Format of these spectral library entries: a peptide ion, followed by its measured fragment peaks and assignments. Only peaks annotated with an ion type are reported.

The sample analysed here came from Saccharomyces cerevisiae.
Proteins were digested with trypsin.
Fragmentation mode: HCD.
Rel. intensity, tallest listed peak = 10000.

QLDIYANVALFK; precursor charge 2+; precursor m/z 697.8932
(1153.628,5425) y10
(1083.590,1340) b10-H2O
(1038.603,2273) y9
(970.501,2500) b9-H2O
(925.518,10000) y8
(899.460,1841) b8-H2O
(800.399,2693) b7-H2O
(762.457,6733) y7
(691.419,2698) y6
(688.886,2720) parent-H2O(2+)
(615.315,1404) b5-H2O
(577.376,1121) y5
(478.305,3794) y4
(453.238,1642) b4-NH3
(452.253,1879) b4-H2O
(448.221,705) int. YANV
(407.270,2661) y3
(357.177,2839) b3
(356.194,1231) int. ANVA
(349.152,1323) int. YAN
(340.151,3271) b3-NH3
(339.168,4509) b3-H2O
(294.183,4412) y2
(285.158,1653) int. ANV
(276.173,701) y2-H2O
(242.151,2406) b2
(229.119,782) int. LD
(225.124,2954) b2-NH3
(224.140,1906) b2-H2O
(214.156,8428) a2
(201.124,2610) int. LD-CO
(186.088,701) int. AN
(147.114,3401) y1
(136.076,2208) imm. Y
(130.087,1924) y1-NH3
(129.103,3958) y1-H2O
(120.081,2440) imm. F
(101.071,2749) a1
Assignment confidence: secure, 99%

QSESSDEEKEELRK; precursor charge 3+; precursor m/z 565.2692
(802.479,3182) y6
(745.258,1936) b7-H2O
(739.862,3174) y12(2+)
(730.855,4720) y12-H2O(2+)
(675.329,8365) y11(2+)
(674.387,6677) y5
(631.816,7262) y10(2+)
(616.225,2996) b6-H2O
(588.300,2915) y9(2+)
(559.266,10000) parent-H2O(3+)
(545.345,3550) y4
(521.785,1868) y8-H2O(2+)
(466.266,1799) y7(2+)
(416.300,2829) y3
(401.743,1468) y6(2+)
(217.083,1691) int. SE
(199.072,3555) b2-NH3
(198.088,2040) b2-H2O
(129.103,5993) y1-H2O
(102.055,9582) imm. E
(101.072,2832) a1
Assignment confidence: secure, 99%

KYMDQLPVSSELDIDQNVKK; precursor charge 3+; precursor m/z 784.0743
(1375.718,2735) y12
(1278.607,1578) b11
(1072.612,3910) y9
(975.496,1944) b8
(959.522,6248) y8
(942.506,1066) y8-NH3
(844.493,3024) y7
(786.433,1093) y14(2+)
(779.383,10000) b6
(731.413,3783) y6
(666.292,1513) b5
(649.269,1074) b5-NH3
(616.380,1987) y5
(613.322,1224) int. PVSSEL
(538.230,1344) b4
(488.324,1145) y4
(480.267,1191) y8(2+)
(438.719,2073) b7(2+)
(310.215,2244) int. LPV
(304.114,1358) int. SSE
(284.163,1566) int. PVS
(197.130,1962) int. PV
(169.135,2098) int. PV-CO
(147.114,2622) y1
(136.076,2543) imm. Y
(130.087,1200) y1-NH3
(129.103,6652) y1-H2O
(102.056,2649) imm. E
Assignment confidence: secure, 99%

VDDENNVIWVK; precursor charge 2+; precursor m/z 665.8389
(687.276,1583) b6
(670.246,1656) b6-NH3
(644.420,1135) y5
(545.349,3699) y4
(432.264,6680) y3
(330.132,3071) b3
(246.182,4622) y2
(215.103,5298) b2
(187.108,5649) a2
(159.093,4133) imm. W
(147.113,10000) y1
(130.087,5078) y1-NH3
(129.102,5576) y1-H2O
(102.056,2426) imm. E
Assignment confidence: secure, 99%

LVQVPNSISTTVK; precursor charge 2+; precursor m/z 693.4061
(1173.664,613) y11
(1156.637,685) y11-NH3
(1045.596,1099) y10
(946.525,10000) y9
(929.498,440) y9-NH3
(928.507,502) y9-H2O
(849.469,707) y8
(535.317,1462) y5
(499.254,375) int. PNSIS
(473.769,885) y9(2+)
(465.257,307) y9-NH3(2+)
(448.279,631) y4
(341.220,6294) b3
(228.136,1890) int. VQ
(213.161,2013) b2
(200.141,1770) int. VQ-CO
(185.165,2749) a2
(147.114,911) y1
(129.103,964) y1-H2O
(101.071,3406) imm. Q
Assignment confidence: secure, 99%